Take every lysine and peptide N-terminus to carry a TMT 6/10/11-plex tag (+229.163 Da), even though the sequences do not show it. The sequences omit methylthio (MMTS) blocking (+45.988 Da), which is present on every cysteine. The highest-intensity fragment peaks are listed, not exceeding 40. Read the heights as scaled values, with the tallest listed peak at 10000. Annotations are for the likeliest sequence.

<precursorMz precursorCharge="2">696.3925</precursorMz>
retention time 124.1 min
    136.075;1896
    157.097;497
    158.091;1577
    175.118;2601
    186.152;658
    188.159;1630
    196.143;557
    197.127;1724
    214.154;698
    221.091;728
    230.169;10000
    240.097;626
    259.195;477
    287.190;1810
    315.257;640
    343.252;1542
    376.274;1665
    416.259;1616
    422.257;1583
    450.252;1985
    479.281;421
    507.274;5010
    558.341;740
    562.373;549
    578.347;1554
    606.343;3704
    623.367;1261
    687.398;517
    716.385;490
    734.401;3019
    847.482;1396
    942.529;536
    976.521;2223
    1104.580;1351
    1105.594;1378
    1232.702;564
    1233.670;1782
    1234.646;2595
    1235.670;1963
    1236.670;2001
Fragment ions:
136.075: immonium Y
157.097: GV internal
158.091: y1-NH3
175.118: y1
221.091: YG internal
230.169: tag ion
259.195: a1
287.190: b1
416.259: y3
422.257: a2
450.252: b2
479.281: a3
507.274: b3
578.347: a4
606.343: b4
716.385: b5-H2O
734.401: b5
847.482: b6
942.529: y8
976.521: b7
1104.580: b8
1105.594: y9
Suggested sequence: GYGVQIEQIR
P(correct): 0.99
Runners-up: n/a
Modifications: only the fixed ones
Share of listed intensity explained: 68%
Backbone bonds with an ion: 9 of 9
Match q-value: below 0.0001
Residues the ladder does not order: none

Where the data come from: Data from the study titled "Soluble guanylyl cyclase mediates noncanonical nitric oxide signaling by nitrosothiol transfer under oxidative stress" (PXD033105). Organisms in this study: Mus musculus and Rattus norvegicus. enzyme=trypsin. The instrument was Q Exactive HF.